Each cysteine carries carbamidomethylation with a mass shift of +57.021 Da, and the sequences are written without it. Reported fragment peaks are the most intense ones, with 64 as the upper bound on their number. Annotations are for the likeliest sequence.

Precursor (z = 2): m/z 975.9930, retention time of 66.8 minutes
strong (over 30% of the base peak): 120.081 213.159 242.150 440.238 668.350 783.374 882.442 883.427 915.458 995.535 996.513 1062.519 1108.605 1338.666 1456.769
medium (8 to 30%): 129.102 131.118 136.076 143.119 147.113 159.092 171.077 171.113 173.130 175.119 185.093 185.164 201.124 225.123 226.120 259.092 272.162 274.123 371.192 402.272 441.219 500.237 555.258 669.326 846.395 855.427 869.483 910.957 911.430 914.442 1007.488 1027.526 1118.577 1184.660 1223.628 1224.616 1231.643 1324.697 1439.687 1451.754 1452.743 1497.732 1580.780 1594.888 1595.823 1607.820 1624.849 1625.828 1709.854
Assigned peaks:
- y1+, 175.12
- b2-NH3+, 225.12
- b2+, 242.15
- b3+, 371.19
- y3+, 440.24
- b4+, 500.24
- y4+, 555.26
- y5+, 668.35
- y6+, 783.37
- y14++, 855.43
- y7+, 882.44
- y8+, 995.54
- y9+, 1108.61
- y10+, 1223.63
- y11+, 1338.67
- y12+, 1451.75
- y13+, 1580.78
- y14+, 1709.85
Best match: LQQ[+0.9840]ELDDLLVDLDHQR
Reliability: 99%
Other possibilities: none
Modifications: deamidation on Q3; Chemical formula: C83H135N23O31; Calculated monoisotopic mass: 1949.9694 Da; Mass error: +1.0 ppm; Matched intensity: 37%; Bond coverage: 13 of 15; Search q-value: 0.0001; Protein: Myosin-9 (MYH9, P35579); Stretches of unproven order: L1-Q2, H14-Q15

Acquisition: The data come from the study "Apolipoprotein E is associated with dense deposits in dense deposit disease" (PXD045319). This one is from Homo sapiens. Conditions of this sample: material: laser-microdissected glomeruli (FFPE kidney biopsy). Digested with trypsin.